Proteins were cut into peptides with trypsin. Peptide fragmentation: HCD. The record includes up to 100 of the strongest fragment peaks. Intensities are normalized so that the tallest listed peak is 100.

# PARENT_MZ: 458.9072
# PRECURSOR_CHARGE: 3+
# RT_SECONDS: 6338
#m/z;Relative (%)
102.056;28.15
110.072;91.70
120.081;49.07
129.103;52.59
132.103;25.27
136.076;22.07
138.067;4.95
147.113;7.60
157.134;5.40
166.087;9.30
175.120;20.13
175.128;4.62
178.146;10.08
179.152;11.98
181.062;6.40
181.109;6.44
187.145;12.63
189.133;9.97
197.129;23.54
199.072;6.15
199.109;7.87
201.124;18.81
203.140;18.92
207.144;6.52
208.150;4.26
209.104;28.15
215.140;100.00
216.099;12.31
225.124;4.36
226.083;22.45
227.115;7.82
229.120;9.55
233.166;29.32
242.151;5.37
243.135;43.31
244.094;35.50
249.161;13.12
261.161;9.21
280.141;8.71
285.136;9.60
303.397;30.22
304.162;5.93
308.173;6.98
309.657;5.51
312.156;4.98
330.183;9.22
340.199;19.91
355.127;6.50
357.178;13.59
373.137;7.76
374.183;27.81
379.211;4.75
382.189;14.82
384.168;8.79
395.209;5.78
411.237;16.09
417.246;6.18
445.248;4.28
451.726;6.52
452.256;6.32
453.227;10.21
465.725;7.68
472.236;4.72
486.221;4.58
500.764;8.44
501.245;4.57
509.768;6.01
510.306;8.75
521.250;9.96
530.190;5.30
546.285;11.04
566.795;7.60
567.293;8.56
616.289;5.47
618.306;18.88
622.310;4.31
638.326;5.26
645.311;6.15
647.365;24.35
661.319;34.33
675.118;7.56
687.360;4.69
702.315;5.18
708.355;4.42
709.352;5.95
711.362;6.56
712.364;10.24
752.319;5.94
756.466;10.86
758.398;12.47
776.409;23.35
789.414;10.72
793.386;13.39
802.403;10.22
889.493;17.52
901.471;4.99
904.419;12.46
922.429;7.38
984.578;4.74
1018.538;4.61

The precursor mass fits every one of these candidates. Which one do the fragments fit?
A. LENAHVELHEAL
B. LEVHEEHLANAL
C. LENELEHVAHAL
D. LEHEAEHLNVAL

The answer is LENELEHVAHAL, option C.

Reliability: confident
Assignments:
* 102.056 = imm E
* 110.072 = imm H
* 132.103 = y1
* 203.140 = y2
* 215.140 = a2
* 225.124 = b2-H2O
* 243.135 = b2
* 280.141 = int. AHA
* 308.173 = int. HVA
* 340.199 = y3
* 355.127 = int. ENE-H2O
* 357.178 = b3
* 373.137 = int. ENE
* 379.211 = int. VAHA
* 411.237 = y4
* 445.248 = y8^2+
* 453.227 = p-NH3^3+
* 486.221 = b4
* 500.764 = y9-H2O^2+
* 509.768 = y9^2+
* 510.306 = y5
* 566.795 = y10^2+
* 567.293 = y10^2+ M+1
* 622.310 = b11^2+
* 647.365 = y6
* 758.398 = y7-H2O
* 776.409 = y7
* 889.493 = y8
* 1018.538 = y9